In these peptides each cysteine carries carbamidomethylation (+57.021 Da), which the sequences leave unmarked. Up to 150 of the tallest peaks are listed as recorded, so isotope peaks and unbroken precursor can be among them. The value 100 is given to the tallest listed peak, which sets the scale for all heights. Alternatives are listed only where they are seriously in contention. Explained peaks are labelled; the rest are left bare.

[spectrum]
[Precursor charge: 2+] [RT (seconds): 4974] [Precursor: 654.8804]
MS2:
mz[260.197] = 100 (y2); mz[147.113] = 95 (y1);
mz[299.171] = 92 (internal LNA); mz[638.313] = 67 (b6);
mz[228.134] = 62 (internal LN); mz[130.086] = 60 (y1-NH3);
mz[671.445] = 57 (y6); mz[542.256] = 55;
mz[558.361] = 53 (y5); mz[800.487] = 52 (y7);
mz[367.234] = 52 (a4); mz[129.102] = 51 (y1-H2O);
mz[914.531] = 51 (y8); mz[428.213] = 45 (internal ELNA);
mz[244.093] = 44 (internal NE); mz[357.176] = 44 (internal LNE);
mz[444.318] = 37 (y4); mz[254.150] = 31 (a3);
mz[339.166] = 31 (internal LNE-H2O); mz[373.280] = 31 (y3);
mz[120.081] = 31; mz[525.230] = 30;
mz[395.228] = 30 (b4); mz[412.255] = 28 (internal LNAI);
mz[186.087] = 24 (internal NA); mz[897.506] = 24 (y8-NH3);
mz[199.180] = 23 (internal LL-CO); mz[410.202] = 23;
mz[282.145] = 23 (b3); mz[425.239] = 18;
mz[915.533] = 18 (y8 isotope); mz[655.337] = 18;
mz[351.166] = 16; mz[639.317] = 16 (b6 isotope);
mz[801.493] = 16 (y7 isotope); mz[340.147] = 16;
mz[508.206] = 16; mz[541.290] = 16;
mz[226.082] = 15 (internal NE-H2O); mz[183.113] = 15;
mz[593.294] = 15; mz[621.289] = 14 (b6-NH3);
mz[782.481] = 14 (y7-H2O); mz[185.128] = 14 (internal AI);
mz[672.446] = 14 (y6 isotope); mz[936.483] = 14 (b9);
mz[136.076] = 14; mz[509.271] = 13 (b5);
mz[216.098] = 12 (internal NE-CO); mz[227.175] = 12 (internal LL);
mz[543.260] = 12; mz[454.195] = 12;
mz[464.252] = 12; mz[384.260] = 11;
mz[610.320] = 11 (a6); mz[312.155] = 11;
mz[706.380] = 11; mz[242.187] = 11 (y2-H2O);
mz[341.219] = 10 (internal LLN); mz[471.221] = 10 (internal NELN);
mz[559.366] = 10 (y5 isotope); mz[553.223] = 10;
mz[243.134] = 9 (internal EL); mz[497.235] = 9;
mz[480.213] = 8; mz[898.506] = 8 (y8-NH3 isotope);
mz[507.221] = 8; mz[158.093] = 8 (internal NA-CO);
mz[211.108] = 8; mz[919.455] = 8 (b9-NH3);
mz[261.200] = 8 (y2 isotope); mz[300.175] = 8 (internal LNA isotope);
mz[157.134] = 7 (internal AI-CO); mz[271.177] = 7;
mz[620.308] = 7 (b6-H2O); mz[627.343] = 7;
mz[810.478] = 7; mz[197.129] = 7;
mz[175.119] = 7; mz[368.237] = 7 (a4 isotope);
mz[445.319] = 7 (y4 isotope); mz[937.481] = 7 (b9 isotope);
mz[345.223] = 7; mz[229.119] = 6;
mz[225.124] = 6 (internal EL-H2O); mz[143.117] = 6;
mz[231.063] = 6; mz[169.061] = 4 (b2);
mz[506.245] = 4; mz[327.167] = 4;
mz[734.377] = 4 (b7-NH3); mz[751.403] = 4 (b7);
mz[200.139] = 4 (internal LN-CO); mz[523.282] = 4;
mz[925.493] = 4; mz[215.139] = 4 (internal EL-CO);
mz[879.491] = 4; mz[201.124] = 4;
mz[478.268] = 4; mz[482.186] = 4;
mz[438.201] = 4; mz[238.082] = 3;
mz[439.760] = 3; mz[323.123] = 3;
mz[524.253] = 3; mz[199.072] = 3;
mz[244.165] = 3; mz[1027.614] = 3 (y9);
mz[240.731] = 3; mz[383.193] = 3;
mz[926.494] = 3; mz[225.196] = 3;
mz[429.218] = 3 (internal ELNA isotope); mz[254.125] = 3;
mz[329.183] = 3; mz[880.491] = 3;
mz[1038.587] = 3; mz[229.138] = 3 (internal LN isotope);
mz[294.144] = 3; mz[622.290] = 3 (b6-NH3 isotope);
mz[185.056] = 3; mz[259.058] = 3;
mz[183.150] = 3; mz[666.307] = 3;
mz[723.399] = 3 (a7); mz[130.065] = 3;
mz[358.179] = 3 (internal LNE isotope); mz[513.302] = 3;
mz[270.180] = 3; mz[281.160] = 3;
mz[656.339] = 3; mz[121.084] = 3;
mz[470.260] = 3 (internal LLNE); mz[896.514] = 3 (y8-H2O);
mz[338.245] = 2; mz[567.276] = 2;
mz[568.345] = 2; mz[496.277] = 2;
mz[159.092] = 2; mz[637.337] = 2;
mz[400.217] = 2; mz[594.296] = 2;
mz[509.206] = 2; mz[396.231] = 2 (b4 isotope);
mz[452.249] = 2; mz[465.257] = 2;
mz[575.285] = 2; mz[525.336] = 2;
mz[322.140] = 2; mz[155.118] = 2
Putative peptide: (pyro)-QGLLNELNAIIK
Certainty: very high, 99%
Other candidates: nothing close
Chemical formula: C59H101N15O18
Precursor mass error: +1.0 ppm
Share of listed intensity explained: 72%
Bond coverage: 10 of 11
Protein match: V-type ATP synthase subunit E (atpE, Q73MX5)
Residues: 81-92
Measured neutral mass: 1307.746 Da

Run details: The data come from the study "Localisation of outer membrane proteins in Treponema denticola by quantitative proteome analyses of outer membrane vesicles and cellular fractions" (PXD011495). Sampled organism(s): Treponema denticola ATCC 35405. Label-free proteomics of Treponema denticola outer membrane vesicles and cellular fractions to localise outer membrane proteins and lipoproteins. Whole cell samples are compared with other fractions across replicates. Conditions of this sample: strain: ATCC 35405. Protease used: trypsin. Instrument used: Q Exactive.